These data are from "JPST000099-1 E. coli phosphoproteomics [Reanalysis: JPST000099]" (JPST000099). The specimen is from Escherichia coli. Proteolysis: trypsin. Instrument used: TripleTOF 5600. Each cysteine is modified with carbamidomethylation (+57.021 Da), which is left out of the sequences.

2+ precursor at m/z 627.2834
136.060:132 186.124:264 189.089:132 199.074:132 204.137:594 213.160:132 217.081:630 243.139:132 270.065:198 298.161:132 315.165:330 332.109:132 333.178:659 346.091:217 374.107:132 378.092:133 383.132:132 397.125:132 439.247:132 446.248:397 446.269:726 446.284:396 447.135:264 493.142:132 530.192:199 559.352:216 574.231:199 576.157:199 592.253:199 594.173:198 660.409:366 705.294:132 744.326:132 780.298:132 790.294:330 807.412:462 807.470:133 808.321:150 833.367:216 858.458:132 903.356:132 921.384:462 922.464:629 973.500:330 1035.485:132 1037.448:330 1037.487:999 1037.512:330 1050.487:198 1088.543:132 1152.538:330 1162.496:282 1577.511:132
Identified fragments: 204.14 is y2, 333.18 is y3, 446.27 is y4, 559.35 is y5, 807.41 is y7, 922.46 is y8, 1037.49 is y9, 217.08 is b2, 332.11 is b3, 447.14 is b4, 594.17 is b5, 921.38 is b8, 186.12 is y2-H2O, 315.17 is y3-H2O, 858.46 is y8-CH4SO, 199.07 is b2-H2O, 576.16 is b5-H2O, 790.29 is b7-H2O, 189.09 is a2, 346.09 is int DDD
Top hit: TDDDM[Oxidation]TIIEGK
Reliability: confident, 99%
Chemical formula: C50H84N12O23S | Calculated mass: 1252.5493 Da | Mass error: +2.4 ppm | Share of listed intensity explained: 54% | Bonds covered: 8 of 10 | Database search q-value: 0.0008 | From protein: UPF0337 protein YjbJ (yjbJ, P68207) | Residues: 25-35 | Protein's organism: Escherichia coli | Measured neutral mass: 1252.552 Da